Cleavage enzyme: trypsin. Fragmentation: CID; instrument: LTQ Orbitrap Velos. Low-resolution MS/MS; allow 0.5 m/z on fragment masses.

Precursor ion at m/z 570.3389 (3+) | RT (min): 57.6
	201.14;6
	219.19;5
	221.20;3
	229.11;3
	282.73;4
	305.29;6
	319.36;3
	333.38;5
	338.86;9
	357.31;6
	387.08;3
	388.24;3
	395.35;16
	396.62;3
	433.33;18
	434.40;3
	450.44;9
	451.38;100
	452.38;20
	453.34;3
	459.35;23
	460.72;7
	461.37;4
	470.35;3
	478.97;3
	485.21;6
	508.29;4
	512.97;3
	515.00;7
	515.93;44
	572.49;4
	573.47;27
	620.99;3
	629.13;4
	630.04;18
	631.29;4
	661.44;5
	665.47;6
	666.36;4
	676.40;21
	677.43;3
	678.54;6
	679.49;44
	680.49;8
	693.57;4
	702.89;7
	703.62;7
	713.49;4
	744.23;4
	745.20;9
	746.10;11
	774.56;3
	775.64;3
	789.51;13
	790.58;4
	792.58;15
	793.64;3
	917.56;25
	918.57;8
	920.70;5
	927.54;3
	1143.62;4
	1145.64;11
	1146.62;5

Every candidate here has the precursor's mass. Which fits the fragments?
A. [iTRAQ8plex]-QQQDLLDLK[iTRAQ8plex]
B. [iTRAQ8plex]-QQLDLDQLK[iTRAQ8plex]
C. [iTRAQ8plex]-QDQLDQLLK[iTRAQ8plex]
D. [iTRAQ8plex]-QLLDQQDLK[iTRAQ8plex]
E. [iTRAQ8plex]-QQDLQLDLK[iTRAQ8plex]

(E)
Matched b and y fragment ions: 9 for A, 7 for B, 10 for C, 6 for D and 12 for E.

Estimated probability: 0.99
Assigned peaks:
451.38  y1+
515.93  b6++
679.49  y3+
573.47  b7++
917.56  b5+
459.35  b5++
676.40  b3+
452.38  y1+ 13C
433.33  b1+
630.04  b8++ or y8-H2O++
395.35  b4++
792.58  y4+
789.51  b4+
1145.64  b7+
338.86  b3++
450.44  b5-H2O++
680.49  y3+ 13C
918.57  b5+ 13C
920.70  y5+
1146.62  b7+ 13C
661.44  y3-H2O+
282.73  y2++
790.58  b4+ 13C
793.64  y4+ 13C
774.56  y4-H2O+
677.43  b3+ 13C